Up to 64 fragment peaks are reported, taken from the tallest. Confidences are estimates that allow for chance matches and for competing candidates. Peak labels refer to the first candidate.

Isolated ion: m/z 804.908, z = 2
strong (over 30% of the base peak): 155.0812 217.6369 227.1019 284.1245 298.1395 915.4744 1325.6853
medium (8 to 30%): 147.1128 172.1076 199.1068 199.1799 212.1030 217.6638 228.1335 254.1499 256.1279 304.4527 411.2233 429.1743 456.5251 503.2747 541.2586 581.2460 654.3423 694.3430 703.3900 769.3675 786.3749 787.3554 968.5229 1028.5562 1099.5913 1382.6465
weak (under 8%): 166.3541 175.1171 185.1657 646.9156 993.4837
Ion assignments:
147.11  y1
155.08  b2
199.11  internal EP-28
227.10  internal EP
256.13  a3
284.12  b3
298.14  internal PEA
411.22  internal PEAL
503.27  y4
541.26  internal PDSLQ
581.25  b6
654.34  y12-18^2
694.34  b7
703.39  y6
915.47  y8
1028.56  y9
1099.59  y10
1325.69  y12
Plausible peptides:
1. PGEPEALPDSLQLDK | very high
PTMs: none; Formula: C70H113N17O26; Calculated monoisotopic mass: 1607.8043 Da; Bonds covered: 8 of 14; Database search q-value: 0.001; Source protein: Retinoic acid-induced protein 1 (RAI1, Q7Z5J4); Location: 661-675; Taxon: Homo sapiens; Residues the ladder does not order: P1-G2, P4-E5, P8-D9, S10-L11, Q12-D14

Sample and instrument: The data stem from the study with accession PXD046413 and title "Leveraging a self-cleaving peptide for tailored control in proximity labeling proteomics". This sample is of Homo sapiens origin. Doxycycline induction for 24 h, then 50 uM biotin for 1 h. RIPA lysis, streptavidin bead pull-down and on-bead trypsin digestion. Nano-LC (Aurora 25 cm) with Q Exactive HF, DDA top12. Recorded for this sample: material: cells; extract: streptavidin pull-down of biotinylated proteins. The proteins underwent trypsin digestion. The mass spectrometer was Q Exactive HF. Fragment m/z values are singly charged equivalents where a charge could be assigned, and as recorded otherwise.